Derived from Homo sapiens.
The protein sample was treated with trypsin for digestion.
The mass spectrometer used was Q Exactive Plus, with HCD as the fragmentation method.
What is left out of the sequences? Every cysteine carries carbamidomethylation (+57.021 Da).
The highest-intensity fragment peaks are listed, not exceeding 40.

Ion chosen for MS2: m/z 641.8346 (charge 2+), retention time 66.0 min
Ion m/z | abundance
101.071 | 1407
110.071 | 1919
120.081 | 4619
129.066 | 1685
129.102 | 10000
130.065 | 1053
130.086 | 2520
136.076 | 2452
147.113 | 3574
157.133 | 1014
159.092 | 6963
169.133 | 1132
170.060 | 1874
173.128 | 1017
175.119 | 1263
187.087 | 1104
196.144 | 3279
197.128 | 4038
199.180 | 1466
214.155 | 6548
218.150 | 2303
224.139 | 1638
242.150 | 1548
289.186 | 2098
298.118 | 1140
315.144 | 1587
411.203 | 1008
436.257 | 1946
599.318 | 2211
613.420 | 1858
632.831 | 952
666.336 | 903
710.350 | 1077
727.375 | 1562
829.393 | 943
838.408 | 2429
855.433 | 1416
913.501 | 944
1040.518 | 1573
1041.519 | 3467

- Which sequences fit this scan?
  QIWQQYFAAK (0.99)

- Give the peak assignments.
  101.07 is a1; 120.08 is immonium F; 129.10 is y1-H2O; 130.09 is y1-NH3; 136.08 is immonium Y; 147.11 is y1; 159.09 is immonium W; 214.16 is a2; 218.15 is y2; 224.14 is b2-H2O; 242.15 is b2; 289.19 is y3; 315.14 is int(WQ); 411.20 is b3-NH3; 436.26 is y4; 599.32 is y5; 632.83 is parent-H2O²⁺; 666.34 is b5-H2O; 710.35 is y6-NH3; 727.38 is y6; 829.39 is b6-H2O; 838.41 is y7-NH3; 855.43 is y7; 1041.52 is y8

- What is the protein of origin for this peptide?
  ATP synthase mitochondrial F1 complex assembly factor 1 (ATPAF1, Q5TC12), residues 163 to 172.

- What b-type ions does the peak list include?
  b2.

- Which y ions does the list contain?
  y1, y2, y3, y4, y5, y6, y7 and y8.

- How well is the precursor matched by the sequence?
  The error is +3.1 ppm relative to the theoretical m/z of 641.8326.